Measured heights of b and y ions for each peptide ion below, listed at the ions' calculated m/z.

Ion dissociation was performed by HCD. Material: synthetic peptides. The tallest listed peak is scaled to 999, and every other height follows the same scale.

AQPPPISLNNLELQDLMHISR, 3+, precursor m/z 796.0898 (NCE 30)
175.119  147 <y1>; 200.103  537 <b2>; 262.151  138 <y2>; 322.171  48 <y5²⁺>; 375.235  72 <y3>; 512.294  149 <y4>; 556.798  119 <y9²⁺>; 643.334  213 <y5>;
691.377  55 <b7>; 756.419  149 <y6>; 848.446  124 <y14²⁺>; 871.445  267 <y7>; 891.962  125 <y15²⁺>; 918.504  60 <b9>; 997.030  376 <y17²⁺>; 999.504  269 <y8>;
1045.557  506 <y18²⁺>; 1094.083  999 <y19²⁺>; 1112.588  193 <y9>; 1241.631  64 <y10>

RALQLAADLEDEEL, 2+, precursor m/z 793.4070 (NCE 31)
132.102  152 <y1>; 228.146  33 <b2>; 261.145  121 <y2>; 341.230  89 <b3>; 362.727  82 <b7²⁺>; 390.187  22 <y3>; 420.240  139 <b8²⁺>; 469.288  231 <b4>;
476.782  99 <b9²⁺>; 505.214  21 <y4>; 541.304  57 <b10²⁺>; 582.372  401 <b5>; 598.817  60 <b11²⁺>; 634.257  17 <y5>; 653.409  485 <b6>; 663.338  20 <b12²⁺>;
724.446  518 <b7>; 839.473  999 <b8>; 952.557  418 <b9>; 1081.600  630 <b10>; 1196.627  512 <b11>; 1325.670  395 <b12>; 1454.712  65 <b13>

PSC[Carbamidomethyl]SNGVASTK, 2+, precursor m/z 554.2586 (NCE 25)
147.113  466 <y1>; 185.092  862 <b2>; 248.160  255 <y2>; 335.193  428 <y3>; 345.123  332 <b3>; 406.230  999 <y4>; 432.155  204 <b4>; 562.320  934 <y6>;
763.394  360 <y8>; 923.425  293 <y9>; 1010.457  343 <y10>

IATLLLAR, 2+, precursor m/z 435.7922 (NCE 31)
175.119  199 <y1>; 185.128  411 <b2>; 246.156  69 <y2>; 286.176  116 <b3>; 359.240  267 <y3>; 399.260  42 <b4>; 472.324  591 <y4>; 585.408  290 <y5>;
686.456  999 <y6>; 757.493  509 <y7>

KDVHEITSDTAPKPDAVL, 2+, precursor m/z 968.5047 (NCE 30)
244.129  103 <b2>; 343.198  181 <b3>; 480.257  660 <b4>; 513.249  28 <b9²⁺>; 514.287  999 <y5>; 563.772  36 <b10²⁺>; 599.291  50 <b11²⁺>; 609.299  631 <b5>;
642.382  110 <y6>; 647.817  28 <b12²⁺>; 711.865  55 <b13²⁺>; 722.383  723 <b6>; 739.435  769 <y7>; 760.391  61 <b14²⁺>; 797.410  259 <y15²⁺>; 810.472  156 <y8>;
817.905  403 <b15²⁺>; 823.431  270 <b7>; 846.944  210 <y16²⁺>; 853.423  228 <b16²⁺>; 902.957  556 <b17²⁺>; 904.457  98 <y17²⁺>; 910.463  117 <b8>; 911.520  255 <y9>;
1025.490  352 <b9>; 1113.579  190 <y11>; 1126.537  192 <b10>; 1197.575  993 <b11>; 1214.626  327 <y12>; 1294.627  41 <b12>; 1327.710  225 <y13>; 1422.722  145 <b13>;
1456.753  113 <y14>

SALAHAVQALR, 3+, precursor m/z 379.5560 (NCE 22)
159.076  206 <b2>; 175.119  24 <y1>; 180.124  2 <y3²⁺>; 240.632  8 <b5²⁺>; 244.153  6 <y4²⁺>; 272.160  13 <b3>; 276.150  12 <b6²⁺>; 288.203  20 <y2>;
293.687  3 <y5²⁺>; 325.685  4 <b7²⁺>; 329.206  2 <y6²⁺>; 343.198  1 <b4>; 359.240  80 <y3>; 389.714  8 <b8²⁺>; 397.735  412 <y7²⁺>; 433.254  283 <y8²⁺>;
480.257  9 <b5>; 487.299  117 <y4>; 489.796  999 <y9²⁺>; 525.314  237 <y10²⁺>; 551.294  21 <b6>; 586.367  73 <y5>; 650.362  17 <b7>; 657.404  127 <y6>;
778.421  2 <b8>; 794.463  20 <y7>; 865.500  5 <y8>

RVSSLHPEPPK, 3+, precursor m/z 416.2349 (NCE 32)
147.113  119 <y1>; 171.113  7 <y3²⁺>; 244.166  264 <y2>; 256.177  12 <b2>; 284.160  153 <y5²⁺>; 340.696  253 <b6²⁺>; 341.218  999 <y3>; 343.209  22 <b3>;
352.690  23 <y6²⁺>; 389.222  30 <b7²⁺>; 430.241  162 <b4>; 453.743  697 <b8²⁺>; 470.261  17 <y4>; 502.270  195 <b9²⁺>; 543.325  786 <b5>; 567.314  145 <y5>;
680.384  536 <b6>; 906.479  87 <b8>

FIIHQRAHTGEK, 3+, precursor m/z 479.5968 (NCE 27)
147.113  35 <y1>; 261.160  137 <b2>; 276.155  4 <y2>; 333.177  20 <y3>; 374.244  6 <b3>; 398.235  6 <b6²⁺>; 399.714  14 <y7²⁺>; 433.753  5 <b7²⁺>;
434.225  29 <y4>; 463.744  92 <y8²⁺>; 502.283  13 <b8²⁺>; 511.303  11 <b4>; 532.273  361 <y9²⁺>; 552.807  7 <b9²⁺>; 581.317  21 <b10²⁺>; 588.815  999 <y10²⁺>;
639.361  5 <b5>; 642.321  6 <y6>; 645.357  166 <y11²⁺>; 645.839  168 <b11²⁺>; 798.422  8 <y7>; 866.500  1 <b7>; 926.480  23 <y8>; 1003.558  1 <b8>;
1063.539  4 <y9>

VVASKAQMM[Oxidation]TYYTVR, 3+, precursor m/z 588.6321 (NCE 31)
175.119  227 <y1>; 199.144  454 <b2>; 375.235  83 <y3>; 538.298  322 <y4>; 701.362  233 <y5>; 704.342  57 <y11²⁺>; 747.858  247 <y12²⁺>; 783.376  999 <y13²⁺>;
802.409  354 <y6>; 832.910  166 <y14²⁺>; 949.445  56 <y7>; 1080.485  220 <y8>; 1208.544  194 <y9>; 1279.581  208 <y10>

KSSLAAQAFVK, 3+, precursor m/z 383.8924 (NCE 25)
147.113  332 <y1>; 197.128  35 <y3²⁺>; 208.629  9 <b4²⁺>; 216.134  67 <b2>; 232.647  22 <y4²⁺>; 244.147  47 <b5²⁺>; 246.181  258 <y2>; 279.666  100 <b6²⁺>;
296.676  72 <y5²⁺>; 303.166  76 <b3>; 332.195  48 <y6²⁺>; 343.695  35 <b7²⁺>; 379.214  14 <b8²⁺>; 393.250  306 <y3>; 416.250  631 <b4>; 424.255  15 <y8²⁺>;
464.287  912 <y4>; 487.287  999 <b5>; 558.325  347 <b6>; 592.345  472 <y5>; 663.382  403 <y6>; 686.383  100 <b7>; 734.420  65 <y7>; 757.420  47 <b8>;
904.489  20 <b9>